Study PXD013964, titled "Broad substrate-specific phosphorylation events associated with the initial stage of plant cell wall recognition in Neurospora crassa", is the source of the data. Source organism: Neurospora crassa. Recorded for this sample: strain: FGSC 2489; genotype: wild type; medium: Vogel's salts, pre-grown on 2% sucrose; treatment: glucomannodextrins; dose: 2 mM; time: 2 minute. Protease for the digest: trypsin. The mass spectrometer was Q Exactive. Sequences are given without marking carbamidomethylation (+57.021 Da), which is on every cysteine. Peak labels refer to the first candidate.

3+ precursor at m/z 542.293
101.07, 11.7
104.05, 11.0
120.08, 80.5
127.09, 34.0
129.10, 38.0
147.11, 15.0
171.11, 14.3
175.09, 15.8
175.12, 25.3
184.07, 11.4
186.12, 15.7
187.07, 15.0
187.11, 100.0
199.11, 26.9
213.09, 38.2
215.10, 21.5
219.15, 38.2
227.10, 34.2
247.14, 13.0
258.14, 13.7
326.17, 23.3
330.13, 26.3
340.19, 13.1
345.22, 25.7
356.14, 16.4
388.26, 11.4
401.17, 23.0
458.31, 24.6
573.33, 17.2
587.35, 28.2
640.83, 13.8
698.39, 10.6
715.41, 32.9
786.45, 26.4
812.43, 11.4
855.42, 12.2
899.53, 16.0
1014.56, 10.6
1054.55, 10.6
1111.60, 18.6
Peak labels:
175.12,y1
345.22,y3
458.31,y4
587.35,y5
715.41,y6
786.45,y7
899.53,y8
1014.56,y9
1111.60,y10
215.10,b2
330.13,b3
401.17,b4
698.39,y6-NH3
187.11,a2
171.11,internal LG
187.07,internal DA
213.09,internal PD
326.17,internal LPD
101.07,imm Q
Top hit: DVDALPDLAQELGIR
Confidence: 0.99
Mods: none
Calculated monoisotopic mass: 1623.8468 Da
Explained intensity: 52%
Cleavages seen: 12 of 14
Species: Neurospora crassa
Stretches of unproven order: D1-V2, G13-I14